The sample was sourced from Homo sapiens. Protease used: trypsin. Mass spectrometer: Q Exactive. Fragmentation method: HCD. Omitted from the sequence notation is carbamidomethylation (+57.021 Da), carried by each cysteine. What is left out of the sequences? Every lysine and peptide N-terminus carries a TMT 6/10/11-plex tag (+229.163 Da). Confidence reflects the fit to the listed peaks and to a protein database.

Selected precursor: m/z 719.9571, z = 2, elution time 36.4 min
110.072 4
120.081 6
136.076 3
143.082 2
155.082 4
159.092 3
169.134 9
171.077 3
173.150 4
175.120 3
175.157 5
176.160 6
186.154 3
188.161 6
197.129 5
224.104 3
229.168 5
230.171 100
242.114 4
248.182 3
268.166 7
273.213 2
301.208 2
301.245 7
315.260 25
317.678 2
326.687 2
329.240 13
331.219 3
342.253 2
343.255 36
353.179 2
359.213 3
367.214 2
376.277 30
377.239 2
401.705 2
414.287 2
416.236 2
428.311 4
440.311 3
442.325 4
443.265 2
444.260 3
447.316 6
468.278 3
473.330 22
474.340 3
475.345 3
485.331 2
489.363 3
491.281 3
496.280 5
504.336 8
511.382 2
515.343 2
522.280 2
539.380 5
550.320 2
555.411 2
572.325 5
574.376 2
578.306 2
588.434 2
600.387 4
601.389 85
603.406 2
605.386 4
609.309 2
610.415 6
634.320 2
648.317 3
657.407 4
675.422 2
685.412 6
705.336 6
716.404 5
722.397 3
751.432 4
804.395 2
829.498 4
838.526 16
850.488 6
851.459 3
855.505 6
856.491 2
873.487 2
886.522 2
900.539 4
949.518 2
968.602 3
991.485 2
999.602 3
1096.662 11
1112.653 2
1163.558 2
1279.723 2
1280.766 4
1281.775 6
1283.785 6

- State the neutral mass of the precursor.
  Subtract 1.00728 from the m/z and multiply the result by 2: 1437.900 Da.

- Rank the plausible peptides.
  #1 LPVALDPGAK (0.99)

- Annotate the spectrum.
  tag ion 230.171 | int. PVA 268.166 | a1 315.260 | b1 343.255 | y1 376.277 | b2 440.311 | y2 447.316 | int. PVALD 496.280 | y3 504.336 | a3 511.382 | b3 539.380 | y4 601.389 | b4 610.415 | y6 829.498 | b6 838.526 | y7 900.539 | y8 999.602 | y9 1096.662

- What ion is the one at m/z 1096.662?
  For m/z 1096.662, the assignment is y9: the last 9 residues (PVALDPGAK), charge 1+.